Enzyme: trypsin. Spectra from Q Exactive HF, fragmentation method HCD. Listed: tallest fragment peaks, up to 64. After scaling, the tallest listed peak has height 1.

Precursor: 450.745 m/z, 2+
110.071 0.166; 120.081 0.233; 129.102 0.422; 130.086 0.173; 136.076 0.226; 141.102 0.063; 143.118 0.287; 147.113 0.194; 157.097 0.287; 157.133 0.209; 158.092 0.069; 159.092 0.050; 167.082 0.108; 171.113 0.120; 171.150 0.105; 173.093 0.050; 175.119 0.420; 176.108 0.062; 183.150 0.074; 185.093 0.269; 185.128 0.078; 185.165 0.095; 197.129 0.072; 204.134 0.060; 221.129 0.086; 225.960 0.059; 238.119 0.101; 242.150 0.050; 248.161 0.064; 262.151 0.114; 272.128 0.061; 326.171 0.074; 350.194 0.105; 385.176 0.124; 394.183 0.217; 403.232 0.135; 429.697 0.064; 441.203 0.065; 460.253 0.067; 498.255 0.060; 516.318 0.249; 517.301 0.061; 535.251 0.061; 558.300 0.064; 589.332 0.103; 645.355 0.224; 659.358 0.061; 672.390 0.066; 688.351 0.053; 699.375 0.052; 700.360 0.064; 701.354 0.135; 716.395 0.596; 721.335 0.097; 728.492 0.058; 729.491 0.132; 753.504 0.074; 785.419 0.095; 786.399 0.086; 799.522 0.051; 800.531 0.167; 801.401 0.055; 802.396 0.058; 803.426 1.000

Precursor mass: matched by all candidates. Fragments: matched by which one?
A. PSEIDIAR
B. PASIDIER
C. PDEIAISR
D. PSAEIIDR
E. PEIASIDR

It is D, PSAEIIDR.

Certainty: 99%
Peaks accounted for:
y7: 803.43
y6: 716.40
y1: 175.12
a2: 157.10
b2: 185.09
y4: 516.32
y5: 645.36
y3: 403.23
b4: 385.18
b2-H2O: 167.08
y6-NH3 2+: 350.19
b3-H2O: 238.12
y7-H2O: 785.42
y7-NH3: 786.40
y1-NH3: 158.09
b5: 498.26
y6-NH3: 699.38